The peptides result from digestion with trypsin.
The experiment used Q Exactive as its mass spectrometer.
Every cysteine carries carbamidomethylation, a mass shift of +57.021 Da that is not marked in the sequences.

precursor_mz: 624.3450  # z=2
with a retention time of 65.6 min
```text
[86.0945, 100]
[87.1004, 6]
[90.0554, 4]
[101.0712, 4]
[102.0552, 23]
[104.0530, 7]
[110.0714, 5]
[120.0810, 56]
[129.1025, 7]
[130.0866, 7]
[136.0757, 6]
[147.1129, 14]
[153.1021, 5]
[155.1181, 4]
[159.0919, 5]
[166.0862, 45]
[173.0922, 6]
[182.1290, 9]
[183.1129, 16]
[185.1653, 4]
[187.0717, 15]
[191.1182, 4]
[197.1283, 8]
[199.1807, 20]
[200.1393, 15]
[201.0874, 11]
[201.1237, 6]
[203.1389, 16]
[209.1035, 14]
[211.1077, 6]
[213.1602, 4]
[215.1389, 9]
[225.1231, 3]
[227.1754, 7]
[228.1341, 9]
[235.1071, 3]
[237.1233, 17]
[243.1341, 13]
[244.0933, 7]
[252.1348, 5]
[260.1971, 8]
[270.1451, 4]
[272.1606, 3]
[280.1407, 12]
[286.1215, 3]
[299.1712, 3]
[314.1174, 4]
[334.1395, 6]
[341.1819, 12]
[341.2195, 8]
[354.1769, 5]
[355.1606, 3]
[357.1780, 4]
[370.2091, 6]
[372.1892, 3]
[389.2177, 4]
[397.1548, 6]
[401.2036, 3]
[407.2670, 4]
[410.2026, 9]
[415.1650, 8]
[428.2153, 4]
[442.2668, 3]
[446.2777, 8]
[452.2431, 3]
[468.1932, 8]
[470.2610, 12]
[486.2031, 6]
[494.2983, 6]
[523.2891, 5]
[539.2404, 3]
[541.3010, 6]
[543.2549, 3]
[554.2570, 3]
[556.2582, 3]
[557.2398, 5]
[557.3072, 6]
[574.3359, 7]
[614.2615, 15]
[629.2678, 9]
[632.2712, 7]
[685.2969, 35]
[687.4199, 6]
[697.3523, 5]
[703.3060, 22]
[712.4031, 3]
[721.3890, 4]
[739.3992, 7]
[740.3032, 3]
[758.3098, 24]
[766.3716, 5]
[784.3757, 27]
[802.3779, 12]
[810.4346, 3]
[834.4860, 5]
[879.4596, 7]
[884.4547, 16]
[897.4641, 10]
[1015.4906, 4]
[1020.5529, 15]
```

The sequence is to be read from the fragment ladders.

At charge 2+, a precursor m/z of 624.3450 gives a neutral mass of 1246.675 Da.

y ladder (C-terminus first), start = water + proton (19.018):
y1 147.1129: +128.0951 = K
y2 260.1971: +113.0842 = L/I
y3 446.2777: +186.0806 = W
y4 574.3359: +128.0582 = Q
y5 687.4199: +113.0840 = L/I
y6 834.4860: +147.0661 = F
y(n) 1020.5529: +186.0669 = a gap, perhaps W, or A + D, or E + G
Step from the final y ion to the whole peptide (MH+): 227.13 = a gap, perhaps A + R, or L/I + N, or Q + V

Combined: <gap 227.13><gap 186.0669>FLQWLK. These steps give only the mass of each gap. Each L may be isoleucine.

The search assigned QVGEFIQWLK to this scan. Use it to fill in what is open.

227.13 = QV (calculated 227.127)
186.0669 = GE (calculated 186.064)
Total: 1246.671 Da calculated, 1246.675 Da from the precursor.

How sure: 99%
What each peak is:
- 86.0945: imm. L/I
- 101.0712: a1
- 102.0552: imm. E
- 120.0810: imm. F
- 129.1025: y1-H2O
- 130.0866: y1-NH3
- 147.1129: y1
- 159.0919: imm. W
- 200.1393: a2
- 211.1077: b2-NH3
- 228.1341: b2
- 260.1971: y2
- 334.1395: internal GEF
- 389.2177: internal FIQ
- 446.2777: y3
- 543.2549: b5-H2O
- 557.3072: y4-NH3
- 574.3359: y4
- 687.4199: y5
- 834.4860: y6
- 1020.5529: y8
Further peaks fit a co-eluting peptide: AHASFDEPMGDFASFLK/3 at m/z 623.95, with b2 209.1035, b3 280.1407, y3 407.2670, y4 494.2983, b6 629.2678, y6 712.4031, b7 758.3098, y8 884.4547, y9 1015.4906